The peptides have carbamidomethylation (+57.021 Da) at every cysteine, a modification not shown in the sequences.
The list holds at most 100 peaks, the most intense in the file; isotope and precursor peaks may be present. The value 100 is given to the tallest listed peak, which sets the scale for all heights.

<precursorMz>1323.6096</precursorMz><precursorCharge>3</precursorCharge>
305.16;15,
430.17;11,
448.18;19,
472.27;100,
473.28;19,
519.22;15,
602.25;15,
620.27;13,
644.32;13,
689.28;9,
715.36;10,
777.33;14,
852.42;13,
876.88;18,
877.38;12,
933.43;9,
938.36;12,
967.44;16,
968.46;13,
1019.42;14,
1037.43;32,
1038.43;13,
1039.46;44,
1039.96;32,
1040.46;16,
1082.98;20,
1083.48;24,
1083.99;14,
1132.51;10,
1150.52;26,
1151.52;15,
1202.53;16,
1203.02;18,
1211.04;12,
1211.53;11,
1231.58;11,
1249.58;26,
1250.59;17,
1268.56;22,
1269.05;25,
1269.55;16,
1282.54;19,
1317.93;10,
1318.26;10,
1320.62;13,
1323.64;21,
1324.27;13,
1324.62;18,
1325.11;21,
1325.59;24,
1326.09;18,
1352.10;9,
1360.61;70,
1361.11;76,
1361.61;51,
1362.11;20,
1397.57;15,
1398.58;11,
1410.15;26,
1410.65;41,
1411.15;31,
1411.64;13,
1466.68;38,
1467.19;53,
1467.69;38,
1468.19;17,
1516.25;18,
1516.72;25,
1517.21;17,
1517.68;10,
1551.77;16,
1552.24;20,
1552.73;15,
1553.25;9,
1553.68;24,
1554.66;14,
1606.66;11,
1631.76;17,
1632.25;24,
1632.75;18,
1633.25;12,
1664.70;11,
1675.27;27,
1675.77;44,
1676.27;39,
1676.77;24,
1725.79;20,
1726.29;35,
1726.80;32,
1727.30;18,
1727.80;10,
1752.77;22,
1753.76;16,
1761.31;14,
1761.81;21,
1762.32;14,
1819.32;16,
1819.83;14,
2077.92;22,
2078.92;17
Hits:
* AGGFDATSCAVLVALDQQSPDIAQGVDEADDHAGDPLDK (confident, 99%)
Mods: only the fixed ones
Molecular formula: C166H258N46O65S
Monoisotopic mass: 3967.8018 Da
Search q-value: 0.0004
Order taken from the database: A1-D5, C9-A10, P20-D21, A23-Q24, G25-V26, E28-D30, G34-D35, P36-K39
Explained peaks: b5-H2O (430.17) | b5 (448.18) | y4 (472.27) | y4 13C (473.28) | b6 (519.22) | b7-H2O (602.25) | b7 (620.27) | y6 (644.32) | b8-H2O (689.28) | y7 (715.36) | y15++ (777.33) | y8 (852.42) | y17++ (876.88) | y17++ 13C (877.38) | y18++ (933.43) | b10 (938.36) | y9 (967.44) | b11-H2O (1019.42) | b11 (1037.43) | b11 13C (1038.43) | y20++ (1039.46) | y20++ 13C (1039.96) | y20++ 13C2 (1040.46) | y21++ (1082.98) | y21++ 13C (1083.48) | y21++ 13C2 (1083.99) | b12-H2O (1132.51) | b12 (1150.52) | b12 13C (1151.52) | y23-NH3++ (1202.53) | y23++ (1211.04) | b13-H2O (1231.58) | b13 (1249.58) | b13 13C (1250.59) | y24++ (1268.56) | y24++ 13C (1269.05) | y24++ 13C2 (1269.55) | y12 (1282.54) | b14 (1320.62) | y26-NH3++ (1352.10) | y26++ (1360.61) | y26++ 13C (1361.11) | y26++ 13C2 (1361.61) | y26++ 13C3 (1362.11) | y13 (1397.57) | y13 13C (1398.58) | y27++ (1410.15) | y27++ 13C (1410.65) | y27++ 13C2 (1411.15) | y28++ (1466.68) | y28++ 13C (1467.19) | y28++ 13C2 (1467.69) | y28++ 13C3 (1468.19) | y15 (1553.68) | y31++ (1631.76) | y31++ 13C (1632.25) | y31++ 13C2 (1632.75) | y31++ 13C3 (1633.25) | y16-NH3 (1664.70) | y32++ (1675.27) | y32++ 13C (1675.77) | y32++ 13C2 (1676.27) | y32++ 13C3 (1676.77) | y33++ (1725.79) | y33++ 13C (1726.29) | y33++ 13C2 (1726.80) | y33++ 13C3 (1727.30) | y17 (1752.77) | y17 13C (1753.76) | y34++ (1761.31) | y34++ 13C (1761.81) | y34++ 13C2 (1762.32) | y20 (2077.92) | y20 13C (2078.92)

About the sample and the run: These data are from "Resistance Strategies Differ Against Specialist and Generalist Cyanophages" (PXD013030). Recorded for this sample: organism: Synechococcus; treatment: cyanophage infection. The peptides result from digestion with trypsin. Peptides were fragmented with HCD and the spectra were recorded on Q Exactive.